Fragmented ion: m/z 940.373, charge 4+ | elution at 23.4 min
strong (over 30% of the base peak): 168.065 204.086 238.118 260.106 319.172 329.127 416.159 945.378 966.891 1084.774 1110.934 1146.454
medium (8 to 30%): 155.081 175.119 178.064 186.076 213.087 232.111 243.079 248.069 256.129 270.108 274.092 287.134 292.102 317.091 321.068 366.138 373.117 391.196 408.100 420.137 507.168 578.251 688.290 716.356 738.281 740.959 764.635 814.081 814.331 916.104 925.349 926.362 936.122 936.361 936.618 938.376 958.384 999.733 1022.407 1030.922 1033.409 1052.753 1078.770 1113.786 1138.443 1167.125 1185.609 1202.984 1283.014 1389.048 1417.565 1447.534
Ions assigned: 260.11 b2, 319.17 y3, 1084.77 y31(3+), 1146.45 y22(2+), 945.38 y27(3+), 966.89 y19(2+), 1110.93 y21(2+), 238.12 internal PGT-H2O, 155.08 internal PG, 507.17 b4, 1113.79 y32(3+), 1417.57 y27(2+), 926.36 y26(3+), 420.14 b3, 1167.13 y33(3+), 256.13 internal PGT, 175.12 y1, 232.11 a2, 1030.92 y20(2+), 925.35 b8, 1389.05 y26(2+), 738.28 y7, 999.73 y28(3+), 1283.01 y24(2+), 270.11 internal GPD, 1447.53 y14, 373.12 internal PDC[Carbamidomethyl], 213.09 internal PD, 1202.98 y23(2+), 408.10 internal C[Carbamidomethyl]C[Carbamidomethyl]S, 938.38 y18(2+), 578.25 y6, 764.64 y22(3+), 321.07 internal C[Carbamidomethyl]C[Carbamidomethyl], 1022.41 y20-NH3(2+), 936.12 p-NH3(4+), 248.07 internal C[Carbamidomethyl]S, 740.96 y21(3+), 958.38 y19-NH3(2+), 1033.41 y29(3+)
Candidates:
- VC[Carbamidomethyl]C[Carbamidomethyl]SPGTYGPDC[Carbamidomethyl]LAC[Carbamidomethyl]QGGSQRPC[Carbamidomethyl]SGNGHC[Carbamidomethyl]SGDGSR | 0.99
Chemical formula: C143H224N52O56S6; Calculated monoisotopic mass: 3757.4603 Da; Explained intensity: 67%; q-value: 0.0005; Observed mass: 3757.463 Da; Residues the ladder does not order: V1-C2, P5-G6, P10-D11, G18-R21, P22-H28, S30-D32, G33-S34

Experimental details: Digestion enzyme: trypsin. Which fragmentation method? HCD.